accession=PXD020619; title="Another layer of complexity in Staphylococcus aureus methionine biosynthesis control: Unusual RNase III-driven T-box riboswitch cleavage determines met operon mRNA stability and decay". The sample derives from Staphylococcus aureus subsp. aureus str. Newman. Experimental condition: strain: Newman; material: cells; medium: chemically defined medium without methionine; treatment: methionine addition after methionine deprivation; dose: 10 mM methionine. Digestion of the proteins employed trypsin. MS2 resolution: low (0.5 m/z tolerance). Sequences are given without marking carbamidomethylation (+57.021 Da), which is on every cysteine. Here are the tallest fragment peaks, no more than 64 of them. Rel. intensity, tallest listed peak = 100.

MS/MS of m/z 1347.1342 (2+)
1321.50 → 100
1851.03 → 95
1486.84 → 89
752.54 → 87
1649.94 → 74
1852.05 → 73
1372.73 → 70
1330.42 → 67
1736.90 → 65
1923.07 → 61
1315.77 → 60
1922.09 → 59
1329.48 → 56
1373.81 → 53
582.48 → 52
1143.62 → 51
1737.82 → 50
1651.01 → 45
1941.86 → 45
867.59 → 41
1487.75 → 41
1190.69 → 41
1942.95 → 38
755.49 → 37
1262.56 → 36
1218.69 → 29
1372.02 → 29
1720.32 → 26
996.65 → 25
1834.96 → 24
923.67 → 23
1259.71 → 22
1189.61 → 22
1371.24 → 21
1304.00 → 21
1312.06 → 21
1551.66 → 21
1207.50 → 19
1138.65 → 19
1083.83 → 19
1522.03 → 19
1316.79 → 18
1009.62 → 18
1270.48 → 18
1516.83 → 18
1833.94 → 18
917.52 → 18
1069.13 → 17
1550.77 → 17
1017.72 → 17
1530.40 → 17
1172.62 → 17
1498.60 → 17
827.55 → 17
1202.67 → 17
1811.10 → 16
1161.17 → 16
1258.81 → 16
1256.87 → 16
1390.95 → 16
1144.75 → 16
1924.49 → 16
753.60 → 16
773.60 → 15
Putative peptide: GLLQDNMANSYNGGDFEDGLLNLSK[Label:13C(6)15N(2)]
ID confidence: firm
Molecular formula: C108[13C]6H177N29[15N]2O42S | Backbone bonds with an ion: 14 of 24
Annotated peaks: y5 = 582.48, y7 = 752.54, y8 = 867.59, y9 = 996.65, y10 = 1143.62, y11 = 1258.81, y12 = 1315.77, y13 = 1372.73, y14 = 1486.84, y15 = 1649.94, y16 = 1736.90, y17 = 1851.03, y18 = 1922.09, y23++ = 1262.56, b11 = 1207.50, b15 = 1550.77, b18 = 1941.86, y17-NH3 = 1833.94, b7-NH3 = 755.49, b11-H2O = 1189.61, b11-NH3 = 1190.69, y7 iso1 = 753.60, y10 iso1 = 1144.75, y12 iso1 = 1316.79, y13 iso1 = 1373.81, y14 iso1 = 1487.75, b15 iso1 = 1551.66, y15 iso1 = 1651.01, y16 iso1 = 1737.82, y17-NH3 iso1 = 1834.96, y17 iso1 = 1852.05, y18 iso1 = 1923.07, b18 iso1 = 1942.95